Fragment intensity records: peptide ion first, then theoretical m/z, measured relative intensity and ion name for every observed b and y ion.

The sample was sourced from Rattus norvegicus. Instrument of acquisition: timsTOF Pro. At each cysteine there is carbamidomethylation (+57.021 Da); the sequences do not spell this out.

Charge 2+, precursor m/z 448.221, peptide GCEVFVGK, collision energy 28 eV
678.382/100% (y6)
549.340/52% (y5)
303.203/42% (y3)
450.271/33% (y4)
838.413/23% (y7)
446.170/23% (b4)
593.239/21% (b5)
218.059/16% (b2)

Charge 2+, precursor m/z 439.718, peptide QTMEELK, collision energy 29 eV
649.323/100% (y5)
750.370/90% (y6)
260.197/64% (y2)
389.239/62% (y3)
490.197/59% (b4)
518.282/41% (y4)

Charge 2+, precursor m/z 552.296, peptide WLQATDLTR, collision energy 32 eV
676.362/100% (y6)
804.421/73% (y7)
504.278/71% (y4)
428.229/52% (b3)
605.325/51% (y5)
715.341/41% (b6)
828.425/39% (b7)
917.505/36% (y8)
276.167/32% (y2)
300.171/31% (b2)
389.251/10% (y3)

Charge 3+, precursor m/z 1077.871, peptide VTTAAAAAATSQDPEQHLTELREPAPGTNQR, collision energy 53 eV
586.320/100% (b7)
302.171/84% (b3)
1202.086/76% (y21(2+))
728.394/71% (b9)
829.441/58% (b10)
1288.128/58% (y23(2+))
657.357/57% (b8)
1094.541/54% (y19(2+))
444.245/48% (b5)
1037.027/47% (y18(2+))
988.501/45% (y17(2+))
1159.559/42% (b13)
1252.610/42% (y22(2+))
373.208/38% (b4)
1359.166/26% (y25(2+))
1158.570/23% (y20(2+))
840.432/13% (y8)

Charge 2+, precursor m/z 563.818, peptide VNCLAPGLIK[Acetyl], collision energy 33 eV
302.207/100% (y2)
569.366/86% (y5)
374.149/75% (b3)
472.313/65% (y4)
415.292/61% (y3)
712.345/61% (b7)
558.270/50% (b5)
913.518/42% (y8)
825.429/41% (b8)
753.487/37% (y7)
640.403/36% (y6)
655.323/22% (b6)
938.513/20% (b9)
487.233/15% (b4)

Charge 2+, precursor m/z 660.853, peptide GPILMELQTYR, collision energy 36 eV
940.456/100% (y7)
809.415/75% (y6)
1053.540/41% (y8)
567.289/38% (y4)
268.166/22% (b3)
381.250/15% (b4)
1166.624/15% (y9)
439.230/11% (y3)
641.333/9% (b6)
512.290/9% (b5)
338.182/7% (y2)
882.475/7% (b8)
754.417/5% (b7)
1263.677/4% (y10)
680.373/4% (y5)
1146.586/3% (b10)
983.523/2% (b9)

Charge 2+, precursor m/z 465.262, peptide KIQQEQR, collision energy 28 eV
560.279/100% (y4)
432.220/76% (y3)
688.337/50% (y5)
801.421/48% (y6)
303.178/42% (y2)
755.405/26% (b6)